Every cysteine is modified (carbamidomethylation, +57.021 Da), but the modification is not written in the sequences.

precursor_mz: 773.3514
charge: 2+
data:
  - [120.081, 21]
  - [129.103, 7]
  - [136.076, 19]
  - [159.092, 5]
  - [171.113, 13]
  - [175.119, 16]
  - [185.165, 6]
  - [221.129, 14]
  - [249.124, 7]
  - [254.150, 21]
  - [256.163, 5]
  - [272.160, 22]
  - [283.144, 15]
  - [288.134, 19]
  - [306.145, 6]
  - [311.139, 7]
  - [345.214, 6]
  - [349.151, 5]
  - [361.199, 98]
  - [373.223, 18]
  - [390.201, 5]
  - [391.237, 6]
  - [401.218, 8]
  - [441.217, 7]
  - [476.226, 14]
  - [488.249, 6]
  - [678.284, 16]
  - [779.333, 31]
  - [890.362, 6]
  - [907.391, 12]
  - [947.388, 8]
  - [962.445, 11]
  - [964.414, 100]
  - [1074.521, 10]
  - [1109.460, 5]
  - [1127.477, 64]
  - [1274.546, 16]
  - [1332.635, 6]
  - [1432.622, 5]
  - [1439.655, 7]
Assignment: IGTFYGQTSDDWR
Estimated probability: 0.99
Modified residues: none | Mass error: -0.9 ppm | Explained intensity: 85% | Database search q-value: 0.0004 | Observed mass: 1544.688 Da
Peak assignments:
964.414,y8
361.199,y2
1127.477,y9
779.333,y6
272.160,b3
254.150,b3-H2O
120.081,immonium F
136.076,immonium Y
288.134,internal GTF-H2O
175.119,y1
1274.546,y10
678.284,y5
283.144,internal FY-CO
221.129,internal TF-CO
476.226,y3
171.113,b2
907.391,y7
401.218,b4-H2O
947.388,y8-NH3
311.139,internal FY
249.124,internal TF
890.362,y7-NH3
306.145,internal GTF
1432.622,y12
159.092,immonium W
1109.460,y9-H2O
349.151,internal YGQ

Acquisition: This sample is of Sordaria macrospora origin. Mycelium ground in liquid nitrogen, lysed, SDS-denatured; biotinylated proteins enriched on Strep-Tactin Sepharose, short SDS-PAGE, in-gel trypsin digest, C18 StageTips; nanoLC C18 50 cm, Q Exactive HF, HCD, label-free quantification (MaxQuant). The peptides come from proteins digested with trypsin. Acquisition instrument: Q Exactive HF. Where isotope peaks gave a fragment's charge, it was converted to its singly charged m/z.